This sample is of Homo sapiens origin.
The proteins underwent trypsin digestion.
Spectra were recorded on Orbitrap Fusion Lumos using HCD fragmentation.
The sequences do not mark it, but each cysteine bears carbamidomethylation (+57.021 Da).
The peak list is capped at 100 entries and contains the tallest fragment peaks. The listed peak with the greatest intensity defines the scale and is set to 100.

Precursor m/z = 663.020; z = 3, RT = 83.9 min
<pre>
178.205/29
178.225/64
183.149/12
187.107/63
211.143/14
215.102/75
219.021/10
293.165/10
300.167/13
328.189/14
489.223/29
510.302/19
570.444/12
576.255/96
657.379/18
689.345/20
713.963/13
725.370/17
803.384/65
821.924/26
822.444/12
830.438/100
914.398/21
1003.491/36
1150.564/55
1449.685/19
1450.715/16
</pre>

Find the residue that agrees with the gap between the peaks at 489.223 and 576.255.
With a residue mass of 87.032, serine (S) matches the gap of 87.032.

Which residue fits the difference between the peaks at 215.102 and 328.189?
That is a gap of 113.087, so it matches leucine or isoleucine (L/I) (residue mass 113.084).

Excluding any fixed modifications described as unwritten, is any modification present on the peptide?
Yes, this peptide has a diglycine remnant of ubiquitin on K7.

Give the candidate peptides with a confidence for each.
1. DVLPLGK[GG]FTVNLSGCPR (confident)

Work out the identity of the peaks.
830.438 (y14++), 576.255 (y5), 215.102 (b2), 803.384 (y7), 187.107 (a2), 1150.564 (y10), 1003.491 (y9), 489.223 (y4), 821.924 (y14-NH3++), 689.345 (y6), 510.302 (int PLGK[GG]), 725.370 (y12++), 211.143 (int LP), 328.189 (b3), 300.167 (int GK[GG]), 183.149 (int LP-CO)

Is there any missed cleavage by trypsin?
The peptide contains none.

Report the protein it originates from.
Mini-chromosome maintenance complex-binding protein (MCMBP, Q9BTE3), residues 382 to 398.

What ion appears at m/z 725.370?
The peak at m/z 725.370 is assigned to y12++, which represents the last 12 residues (GKFTVNLSGCPR), charge 2+.

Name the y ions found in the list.
y4, y5, y6, y7, y9, y10, y12 and y14.